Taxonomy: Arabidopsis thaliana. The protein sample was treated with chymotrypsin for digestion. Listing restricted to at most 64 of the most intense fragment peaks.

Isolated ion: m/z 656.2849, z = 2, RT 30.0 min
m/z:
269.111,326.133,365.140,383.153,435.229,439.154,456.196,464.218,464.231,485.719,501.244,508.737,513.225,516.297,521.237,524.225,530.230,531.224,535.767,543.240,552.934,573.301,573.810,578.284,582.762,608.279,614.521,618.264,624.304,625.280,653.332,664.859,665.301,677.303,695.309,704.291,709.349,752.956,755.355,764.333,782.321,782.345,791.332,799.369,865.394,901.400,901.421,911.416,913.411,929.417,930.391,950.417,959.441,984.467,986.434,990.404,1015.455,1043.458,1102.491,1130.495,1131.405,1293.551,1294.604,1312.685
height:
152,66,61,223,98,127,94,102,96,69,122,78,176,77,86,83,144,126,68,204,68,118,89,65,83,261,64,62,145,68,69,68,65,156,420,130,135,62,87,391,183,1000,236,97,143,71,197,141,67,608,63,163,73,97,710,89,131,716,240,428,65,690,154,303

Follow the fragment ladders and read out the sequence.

The precursor ion at m/z 656.2849 carries charge 2+, so its neutral mass is 1310.555 Da.

y ions: C-terminus first, starting mass water plus a proton (19.018):
y2 269.111: +250.093 = a gap that could be S + Y
y3 326.133: +57.022 = G
y4 383.153: +57.020 = G
y5 530.230: +147.077 = F
y7 704.291: +174.061 = possibly S + S
y8 791.332: +87.041 = S
Remaining mass between the last y ion and MH+: 520.23 = an unresolved gap

b fragments, read from the N-terminus, starting with one proton (1.007):
b? 464.231: +463.224 = an unresolved gap
b? 521.237: +57.006 = G
b? 608.279: +87.042 = S
b? 695.309: +87.030 = S
b? 782.345: +87.036 = S
b? 929.417: +147.072 = F
b? 986.434: +57.017 = G
b? 1043.458: +57.024 = G
b? 1130.495: +87.037 = S
From the last b ion to the whole peptide (MH+ - H2O): 163.06 = Y

Combined: <gap 463.224>GSSSFGGSY. These steps give only the mass of each gap.

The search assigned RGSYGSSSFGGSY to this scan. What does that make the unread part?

The gap of 463.224 is RGSY, calculated 463.218.
Its calculated mass is 1310.553 Da, and the precursor gives 1310.555.

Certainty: almost certain
Assigned peaks: 269.111 y2+, 326.133 y3+, 365.140 y4-H2O+, 383.153 y4+, 456.196 b9-H2O++, 464.231 b4+, 513.225 b11-H2O++, 521.237 b5+, 530.230 y5+, 608.279 b6+, 677.303 b7-H2O+, 695.309 b7+, 704.291 y7+, 764.333 b8-H2O+, 782.345 b8+, 791.332 y8+, 901.421 a9+, 911.416 b9-H2O+, 929.417 b9+, 986.434 b10+, 1015.455 a11+, 1043.458 b11+, 1102.491 a12+, 1130.495 b12+